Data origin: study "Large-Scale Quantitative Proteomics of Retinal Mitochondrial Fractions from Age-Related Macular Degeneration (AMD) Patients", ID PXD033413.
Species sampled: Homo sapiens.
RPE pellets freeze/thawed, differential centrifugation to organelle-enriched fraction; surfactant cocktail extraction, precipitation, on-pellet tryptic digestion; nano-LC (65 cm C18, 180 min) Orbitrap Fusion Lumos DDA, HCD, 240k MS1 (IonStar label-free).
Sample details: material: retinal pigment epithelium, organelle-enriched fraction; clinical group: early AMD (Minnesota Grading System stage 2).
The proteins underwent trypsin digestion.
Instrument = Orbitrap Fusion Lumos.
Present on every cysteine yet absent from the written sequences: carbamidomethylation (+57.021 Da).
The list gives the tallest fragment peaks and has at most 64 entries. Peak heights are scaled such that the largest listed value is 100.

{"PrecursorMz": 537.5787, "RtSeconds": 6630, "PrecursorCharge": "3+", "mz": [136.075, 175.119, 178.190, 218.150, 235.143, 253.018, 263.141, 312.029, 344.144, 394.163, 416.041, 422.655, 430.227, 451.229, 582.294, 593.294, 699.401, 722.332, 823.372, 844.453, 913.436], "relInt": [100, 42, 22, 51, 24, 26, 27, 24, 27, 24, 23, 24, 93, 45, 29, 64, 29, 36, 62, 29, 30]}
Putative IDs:
* DDLMEALTEYPDAK, 0.90
Monoisotopic mass: 1609.7182 Da
Matched intensity: 52%
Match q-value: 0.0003
Protein: Cyclic nucleotide-gated channel alpha-1 (CNGA1, P29973)
Location: 575-588
Taxon: Homo sapiens
Peak annotations:
* 218.150 = y2
* 430.227 = y4
* 593.294 = y5
* 722.332 = y6
* 823.372 = y7
* 344.144 = b3
* 136.075 = imm(Y)